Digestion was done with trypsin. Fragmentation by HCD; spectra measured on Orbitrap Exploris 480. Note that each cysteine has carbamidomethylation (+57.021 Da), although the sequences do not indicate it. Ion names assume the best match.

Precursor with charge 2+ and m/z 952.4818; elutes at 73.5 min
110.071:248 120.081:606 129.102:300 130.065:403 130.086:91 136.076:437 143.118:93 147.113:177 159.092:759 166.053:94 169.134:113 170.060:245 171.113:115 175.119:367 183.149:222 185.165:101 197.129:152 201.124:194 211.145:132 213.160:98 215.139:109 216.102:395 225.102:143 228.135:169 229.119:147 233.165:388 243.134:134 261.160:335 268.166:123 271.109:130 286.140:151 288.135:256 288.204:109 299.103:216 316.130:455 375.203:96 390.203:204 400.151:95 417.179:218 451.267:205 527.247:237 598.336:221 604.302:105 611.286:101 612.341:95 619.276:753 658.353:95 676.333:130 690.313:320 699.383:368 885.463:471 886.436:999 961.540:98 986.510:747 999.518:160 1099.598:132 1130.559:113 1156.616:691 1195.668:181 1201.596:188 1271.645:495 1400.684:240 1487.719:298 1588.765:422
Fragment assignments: 120.08 -> F immonium, 129.10 -> y1-H2O, 130.09 -> y1-NH3, 147.11 -> y1, 233.17 -> a2, 261.16 -> b2, 268.17 -> int PVA, 286.14 -> int DVA, 390.20 -> b3, 417.18 -> int DVAM, 604.30 -> b5, 611.29 -> int PVAPMD, 619.28 -> y5, 690.31 -> y6, 886.44 -> y8, 999.52 -> y9, 1130.56 -> y10, 1201.60 -> y11
ID: FLEVDVAMIPVAPMDEK
Estimated probability: 0.99
Formula: C86H138N18O26S2 | Precursor mass error: +1.0 ppm | Explained intensity: 32% | Backbone bonds with an ion: 10 of 16 | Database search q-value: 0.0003 | Observed mass: 1902.949 Da | Stretches of unproven order: F1-L2, V4-D5, P10-V11, P13-E16